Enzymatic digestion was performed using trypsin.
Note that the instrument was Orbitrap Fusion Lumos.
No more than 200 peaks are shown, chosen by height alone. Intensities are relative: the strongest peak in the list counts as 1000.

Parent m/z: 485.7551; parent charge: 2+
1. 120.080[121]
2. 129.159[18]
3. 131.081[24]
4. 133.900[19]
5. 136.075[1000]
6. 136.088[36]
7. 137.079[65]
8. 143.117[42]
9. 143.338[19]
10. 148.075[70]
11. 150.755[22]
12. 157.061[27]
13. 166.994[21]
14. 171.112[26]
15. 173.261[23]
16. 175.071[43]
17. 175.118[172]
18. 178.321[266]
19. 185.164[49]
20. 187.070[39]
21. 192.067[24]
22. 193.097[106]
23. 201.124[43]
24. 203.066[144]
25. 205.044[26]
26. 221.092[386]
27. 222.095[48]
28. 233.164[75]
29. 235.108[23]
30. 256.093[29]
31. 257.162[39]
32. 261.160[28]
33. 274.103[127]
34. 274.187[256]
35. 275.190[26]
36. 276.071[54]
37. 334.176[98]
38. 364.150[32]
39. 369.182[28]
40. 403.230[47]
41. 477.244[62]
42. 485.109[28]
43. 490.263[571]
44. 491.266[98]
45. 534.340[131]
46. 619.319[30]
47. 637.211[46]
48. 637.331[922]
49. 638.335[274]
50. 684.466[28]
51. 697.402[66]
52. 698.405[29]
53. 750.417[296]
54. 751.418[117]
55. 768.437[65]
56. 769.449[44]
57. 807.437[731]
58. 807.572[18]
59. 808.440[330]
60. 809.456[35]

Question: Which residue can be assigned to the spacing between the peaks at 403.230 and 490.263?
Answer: The peaks are 87.033 apart, matching serine (S) with residue mass 87.032.

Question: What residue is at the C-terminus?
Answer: R, that is, arginine.

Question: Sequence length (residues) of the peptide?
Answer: Number of residues: 8.

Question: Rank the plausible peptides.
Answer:
#1 YGLFSEVR (confidence 99%)

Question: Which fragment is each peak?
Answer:
F immonium	120.080
Y immonium	136.075
Y immonium M+1	137.079
internal GL-CO	143.117
internal GL	171.112
y1	175.118
a2	193.097
b2	221.092
b2 M+1	222.095
internal LF-CO	233.164
internal FS	235.108
y2-NH3	257.162
internal LF	261.160
y2	274.187
y2 M+1	275.190
b3	334.176
internal FSE	364.150
y3	403.230
prec-NH3^2+	477.244
y4	490.263
y4 M+1	491.266
y5-H2O	619.319
y5	637.331
y5 M+1	638.335
y6	750.417
y6 M+1	751.418
y7	807.437
y7 M+1	808.440

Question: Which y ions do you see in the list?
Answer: y1, y2, y3, y4, y5, y6 and y7.

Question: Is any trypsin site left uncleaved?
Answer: Count: 0.

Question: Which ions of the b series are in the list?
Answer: b2 and b3.